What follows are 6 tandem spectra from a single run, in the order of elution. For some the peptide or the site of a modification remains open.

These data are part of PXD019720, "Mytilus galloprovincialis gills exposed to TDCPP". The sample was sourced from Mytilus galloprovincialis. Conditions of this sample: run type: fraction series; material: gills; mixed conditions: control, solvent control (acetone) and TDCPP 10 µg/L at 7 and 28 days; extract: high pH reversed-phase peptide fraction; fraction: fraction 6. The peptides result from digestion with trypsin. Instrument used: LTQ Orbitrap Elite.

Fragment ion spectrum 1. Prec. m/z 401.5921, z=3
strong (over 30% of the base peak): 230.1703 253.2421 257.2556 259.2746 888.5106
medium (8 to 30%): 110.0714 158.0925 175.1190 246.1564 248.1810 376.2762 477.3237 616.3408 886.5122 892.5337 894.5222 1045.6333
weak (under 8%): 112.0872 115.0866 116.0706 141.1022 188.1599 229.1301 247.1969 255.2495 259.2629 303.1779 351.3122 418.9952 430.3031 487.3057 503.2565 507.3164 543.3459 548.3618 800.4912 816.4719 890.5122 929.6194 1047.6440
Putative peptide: [TMT6plex]-K[TMT6plex]TIS[Dehydrated]SAR
Chance of being right: 0.25
Other possibilities: [TMT6plex]-K[TMT6plex]T[Dehydrated]ISSAR (prob. 0.10); anything else (prob. 0.65)
Positional isomers that this scan does not fully resolve.
Explained peaks for the leading candidate:
- cleaved tag, 230.1703
- y1, 175.1190
- y2, 246.1564
- y6, 616.3408
- y1-17, 158.0925
- imm(R-17), 112.0872
- y2-17, 229.1301

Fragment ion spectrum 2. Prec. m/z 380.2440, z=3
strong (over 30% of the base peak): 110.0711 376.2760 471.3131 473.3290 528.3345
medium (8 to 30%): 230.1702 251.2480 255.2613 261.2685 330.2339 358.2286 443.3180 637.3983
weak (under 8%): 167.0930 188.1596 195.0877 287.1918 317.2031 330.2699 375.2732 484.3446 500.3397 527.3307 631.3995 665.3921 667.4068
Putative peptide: [TMT6plex]-GALGHPK[TMT6plex] as its M+1 isotope
Chance of being right: 0.99
Modifications: a TMT 6/10/11-plex tag on the N-terminus and a TMT 6/10/11-plex tag on K7; Molecular formula: C46[13C]8H90N12[15N]2O12; Order taken from the database: none
Explained peaks:
- imm(H), 110.0711
- b4, 528.3345
- y2, 473.3290
- y1, 376.2760
- b3, 471.3131
- b2, 358.2286
- cleaved tag, 230.1702
- a2, 330.2339
- a3, 443.3180
- a5, 637.3983
- a4, 500.3397
- b1, 287.1918
- int. GH-28, 167.0930
- b5, 665.3921
- int. GH, 195.0877
- y4, 667.4068

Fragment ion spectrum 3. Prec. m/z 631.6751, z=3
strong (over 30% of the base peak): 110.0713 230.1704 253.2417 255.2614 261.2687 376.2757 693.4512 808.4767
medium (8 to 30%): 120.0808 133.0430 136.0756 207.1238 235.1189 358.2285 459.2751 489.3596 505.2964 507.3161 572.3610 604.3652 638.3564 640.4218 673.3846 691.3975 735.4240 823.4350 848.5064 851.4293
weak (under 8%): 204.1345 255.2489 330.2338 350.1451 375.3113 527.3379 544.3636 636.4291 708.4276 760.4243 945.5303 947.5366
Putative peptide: [TMT6plex]-QFVSC[Carbamidomethyl]PHN[Deamidated]GFIK[TMT6plex]
Chance of being right: 0.99
Modifications: a TMT 6/10/11-plex tag on the N-terminus, carbamidomethylation on C5, deamidation on N8 and a TMT 6/10/11-plex tag on K12; Molecular formula: C81[13C]8H135N19[15N]2O22S; Precursor error: +0.8 ppm; Order taken from the database: none
Explained peaks:
- cleaved tag, 230.1704
- y5, 808.4767
- y4, 693.4512
- y1, 376.2757
- imm(H), 110.0713
- b4, 691.3975
- b2, 505.2964
- b5, 851.4293
- b3, 604.3652
- b1, 358.2285
- a5, 823.4350
- y2, 489.3596
- imm(C(cam)), 133.0430
- b4-18, 673.3846
- imm(F), 120.0808
- y3, 636.4291
- a1, 330.2338
- y6, 945.5303
- int. PHN[Deamidated], 350.1451

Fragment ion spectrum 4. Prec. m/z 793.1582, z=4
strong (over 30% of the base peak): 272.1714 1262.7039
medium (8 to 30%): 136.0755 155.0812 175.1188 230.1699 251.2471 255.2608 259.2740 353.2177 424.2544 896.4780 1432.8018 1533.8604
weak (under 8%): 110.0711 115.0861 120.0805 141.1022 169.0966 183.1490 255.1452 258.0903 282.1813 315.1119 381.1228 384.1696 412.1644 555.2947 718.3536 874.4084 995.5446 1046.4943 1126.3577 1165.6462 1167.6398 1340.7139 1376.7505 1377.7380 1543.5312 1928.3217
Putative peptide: APIAAMYSSPGPC[Carbamidomethyl]YGLPGLVGQK[TMT6plex]THDPR
Chance of being right: 0.90
Modifications: carbamidomethylation on C13 and a TMT 6/10/11-plex tag on K23; Molecular formula: C138[13C]4H222N37[15N]O40S2; Precursor error: -0.5 ppm; Order taken from the database: A1-P2, S8-G11, P12-L16, P17-V20, G21-D26
Explained peaks:
- y2, 272.1714
- b4, 353.2177
- imm(Y), 136.0755
- y1, 175.1188
- cleaved tag, 230.1699
- b5, 424.2544
- y12, 1533.8604
- int. PG, 155.0812
- b3, 282.1813
- int. C[Carbamidomethyl]YG, 381.1228
- b6, 555.2947
- int. PC[Carbamidomethyl], 258.0903
- b7, 718.3536
- imm(H), 110.0711
- a2, 141.1022
- y2-17, 255.1452
- b9-18, 874.4084
- b11, 1046.4943
- b2, 169.0966
- int. GPC[Carbamidomethyl], 315.1119
- y8, 1167.6398
- int. PGPC[Carbamidomethyl], 412.1644

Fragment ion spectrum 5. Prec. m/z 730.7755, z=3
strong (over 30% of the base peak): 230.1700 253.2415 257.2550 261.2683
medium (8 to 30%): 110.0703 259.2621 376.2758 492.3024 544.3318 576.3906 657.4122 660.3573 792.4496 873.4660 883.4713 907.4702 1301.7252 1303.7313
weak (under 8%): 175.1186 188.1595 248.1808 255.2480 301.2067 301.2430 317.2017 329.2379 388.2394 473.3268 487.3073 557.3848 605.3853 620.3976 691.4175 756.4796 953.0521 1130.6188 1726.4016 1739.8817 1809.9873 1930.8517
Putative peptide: [TMT6plex]-SAVGIVIGK[TMT6plex]N[Deamidated]GDMIK[TMT6plex]
Chance of being right: 0.90
Modifications: a TMT 6/10/11-plex tag on the N-terminus, a TMT 6/10/11-plex tag on K9, deamidation on N10 and a TMT 6/10/11-plex tag on K15; Molecular formula: C89[13C]12H175N20[15N]3O27S; Precursor error: -0.7 ppm; Order taken from the database: I7-K9, G11-D12, M13-I14
Explained peaks:
- cleaved tag, 230.1700
- y5, 792.4496
- b5, 657.4122
- y1, 376.2758
- y8-18, 1303.7313
- b4, 544.3318
- y6, 907.4702
- b2, 388.2394
- b1, 317.2017
- y3, 620.3976
- b6, 756.4796
- b3, 487.3073

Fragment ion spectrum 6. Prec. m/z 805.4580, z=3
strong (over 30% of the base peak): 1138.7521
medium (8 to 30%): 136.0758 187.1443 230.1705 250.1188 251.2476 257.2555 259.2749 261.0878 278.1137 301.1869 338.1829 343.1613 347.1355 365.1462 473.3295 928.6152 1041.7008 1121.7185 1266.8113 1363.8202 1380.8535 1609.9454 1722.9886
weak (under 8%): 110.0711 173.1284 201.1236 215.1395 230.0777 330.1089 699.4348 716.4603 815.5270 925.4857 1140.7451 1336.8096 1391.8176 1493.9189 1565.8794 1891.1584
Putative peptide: NYSITINDLNQPLLVSRPK[TMT6plex]
Chance of being right: 0.99
Modifications: a TMT 6/10/11-plex tag on K19; Molecular formula: C105[13C]4H181N28[15N]O32; Precursor error: -0.4 ppm; Order taken from the database: N1-Y2, I4-L9, S16-R17, P18-K19
Explained peaks:
- y8, 1138.7521
- b3-18, 347.1355
- a2, 250.1188
- b2, 278.1137
- y10, 1380.8535
- cleaved tag, 230.1705
- y8-17, 1121.7185
- imm(Y), 136.0758
- int. IT-28, 187.1443
- y9, 1266.8113
- int. IND, 343.1613
- y2, 473.3295
- y6, 928.6152
- b2-17, 261.0878
- y10-17, 1363.8202
- b3, 365.1462
- y7, 1041.7008
- int. IT, 215.1395
- int. ND, 230.0777
- y5, 815.5270
- int. SI-28, 173.1284
- y4, 716.4603
- y4-17, 699.4348
- int. SI, 201.1236